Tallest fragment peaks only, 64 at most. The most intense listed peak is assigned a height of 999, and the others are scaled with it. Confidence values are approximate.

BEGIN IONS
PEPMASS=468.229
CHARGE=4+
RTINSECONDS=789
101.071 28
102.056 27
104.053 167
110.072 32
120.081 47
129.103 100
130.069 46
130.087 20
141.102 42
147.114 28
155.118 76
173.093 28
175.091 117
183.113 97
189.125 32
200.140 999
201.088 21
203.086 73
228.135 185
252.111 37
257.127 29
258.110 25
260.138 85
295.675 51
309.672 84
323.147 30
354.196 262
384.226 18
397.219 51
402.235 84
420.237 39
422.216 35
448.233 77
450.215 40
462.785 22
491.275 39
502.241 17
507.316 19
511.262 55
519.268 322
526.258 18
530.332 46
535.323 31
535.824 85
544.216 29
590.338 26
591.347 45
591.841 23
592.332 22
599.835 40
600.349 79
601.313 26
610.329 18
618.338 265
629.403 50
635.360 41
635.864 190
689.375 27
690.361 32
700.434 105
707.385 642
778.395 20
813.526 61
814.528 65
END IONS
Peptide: HNYEKFEEFNKQEK [90%]
Molecular formula: C84H120N22O27
Monoisotopic mass: 1868.8693 Da
Cleavages seen: 5 of 13
Species: Methanococcus maripaludis
Precursor neutral mass: 1868.887 Da
Fragment assignments: 101.071 -> imm. Q | 102.056 -> imm. E | 110.072 -> imm. H | 120.081 -> imm. F | 129.103 -> y1-H2O | 130.069 -> y2-NH3^2 | 130.087 -> y1-NH3 | 147.114 -> y1 | 252.111 -> b2 | 397.219 -> y6^2 | 526.258 -> y8^2 | 544.216 -> b4
Likely interfering peptide: MAEGAQLAVKPSAK, 3+, precursor 467.59. Ions: 203.086 -> b2 | 402.235 -> y4 | 530.332 -> y5 | 629.403 -> y6 | 700.434 -> y7 | 813.526 -> y8

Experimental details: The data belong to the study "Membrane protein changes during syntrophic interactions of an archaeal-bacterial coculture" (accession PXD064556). Species listed for the study: Nitratidesulfovibrio vulgaris str. Hildenborough and Methanococcus maripaludis S2. The sample: treatment: monoculture; material: whole cells; medium: CCMA medium, anaerobic, 37 °C; time: stationary phase. enzyme=trypsin. Acquisition details: instrument Orbitrap Exploris 480, fragmentation HCD.